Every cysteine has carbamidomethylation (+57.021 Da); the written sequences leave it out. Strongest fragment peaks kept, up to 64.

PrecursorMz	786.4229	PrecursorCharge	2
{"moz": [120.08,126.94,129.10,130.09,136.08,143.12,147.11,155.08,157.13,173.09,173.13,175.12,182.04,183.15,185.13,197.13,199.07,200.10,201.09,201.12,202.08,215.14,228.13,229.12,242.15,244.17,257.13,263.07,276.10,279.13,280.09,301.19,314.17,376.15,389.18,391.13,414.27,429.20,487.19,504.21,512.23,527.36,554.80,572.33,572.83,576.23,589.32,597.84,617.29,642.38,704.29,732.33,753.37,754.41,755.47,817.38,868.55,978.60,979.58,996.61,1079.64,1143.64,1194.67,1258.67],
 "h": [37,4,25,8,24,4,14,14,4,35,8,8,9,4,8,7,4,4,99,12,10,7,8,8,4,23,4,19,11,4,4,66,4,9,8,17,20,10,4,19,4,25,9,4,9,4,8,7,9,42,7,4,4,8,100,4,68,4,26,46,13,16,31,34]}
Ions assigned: y1 147.11; y2 244.17; y3 301.19; y4 414.27; y5 527.36; y6 642.38; y7 755.47; y8 868.55; y9 996.61; y10 1143.64; y10^2 572.33; y11 1258.67; b2 201.09; b3 314.17; b4 429.20; b5 576.23; b6 704.29; b7 817.38; y1-H2O 129.10; y1-NH3 130.09; y9-H2O 978.60; y9-NH3 979.58; y10-CH4SO 1079.64; y11-CH4SO 1194.67; a2 173.09; int GP 155.08; int ID-CO 201.12; int ID 229.12; int QI 242.15; int DM(ox) 263.07; int M(ox)Q 276.10; int IDM(ox) 376.15; int M(ox)QI 389.18; int DM(ox)Q 391.13; int IDM(ox)Q 504.21
Proposed sequence: AEIDM(ox)QILDLLGPK (confidence 0.99)
Elemental formula: C69H118N16O23S
Error: +2.3 ppm
Backbone bonds with an ion: 12 of 13
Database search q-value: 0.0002
Source protein: glutamine--tRNA ligase (QARS, A0A2B4RHS6)
Location: 366-379
Species: Stylophora pistillata
Neutral mass: 1570.831 Da

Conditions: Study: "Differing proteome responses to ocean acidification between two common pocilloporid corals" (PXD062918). Sampled organism(s): Stylophora pistillata. Proteins were digested with trypsin. The experiment used HCD for fragmentation.